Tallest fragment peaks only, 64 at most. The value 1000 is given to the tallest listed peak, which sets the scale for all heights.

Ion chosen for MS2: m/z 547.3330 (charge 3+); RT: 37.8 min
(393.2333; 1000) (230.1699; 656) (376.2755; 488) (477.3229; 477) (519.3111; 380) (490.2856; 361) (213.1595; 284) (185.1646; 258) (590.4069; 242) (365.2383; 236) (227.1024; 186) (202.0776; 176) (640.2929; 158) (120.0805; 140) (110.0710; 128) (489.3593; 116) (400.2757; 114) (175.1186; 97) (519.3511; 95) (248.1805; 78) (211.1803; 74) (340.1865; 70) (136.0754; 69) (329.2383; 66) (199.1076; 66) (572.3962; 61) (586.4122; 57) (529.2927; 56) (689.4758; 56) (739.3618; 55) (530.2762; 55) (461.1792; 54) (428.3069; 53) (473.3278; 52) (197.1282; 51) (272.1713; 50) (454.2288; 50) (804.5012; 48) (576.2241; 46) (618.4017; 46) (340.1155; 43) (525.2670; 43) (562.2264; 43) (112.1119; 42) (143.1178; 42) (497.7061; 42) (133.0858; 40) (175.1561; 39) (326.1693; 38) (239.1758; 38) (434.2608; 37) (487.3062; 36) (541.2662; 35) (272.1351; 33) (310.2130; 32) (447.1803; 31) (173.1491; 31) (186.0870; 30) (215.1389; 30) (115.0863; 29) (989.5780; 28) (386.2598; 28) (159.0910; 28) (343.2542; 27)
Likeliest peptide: LVVPEINADVLTK[TMT6plex] [99%]
Modified residues: a TMT 6/10/11-plex tag on K13
Mass error: +0.8 ppm
Intensity explained: 39%
Bonds covered: 7 of 12
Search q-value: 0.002
Precursor neutral mass: 1638.977 Da
Order not shown by the fragments: L1-V2, V3-I6, N7-A8
Marked peaks:
a2: 185.1646
b2: 213.1595
whole tag: 230.1699
internal VPE: 326.1693
internal PEI: 340.1865
y1: 376.2755
internal PEIN: 454.2288
y2: 477.3229
internal PEINA: 525.2670
y3-18: 572.3962
y3: 590.4069
internal PEINAD: 640.2929
y4: 689.4758
y5: 804.5012
y7: 989.5780

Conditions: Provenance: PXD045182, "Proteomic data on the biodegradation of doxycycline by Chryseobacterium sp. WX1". Species: Chryseobacterium sp. P567. Sample details: strain: WX1; material: cells; time: 24 h; medium: doxycycline degradation medium. Enzyme used for proteolysis: trypsin. Fragmentation by HCD; spectra measured on Orbitrap Exploris 480.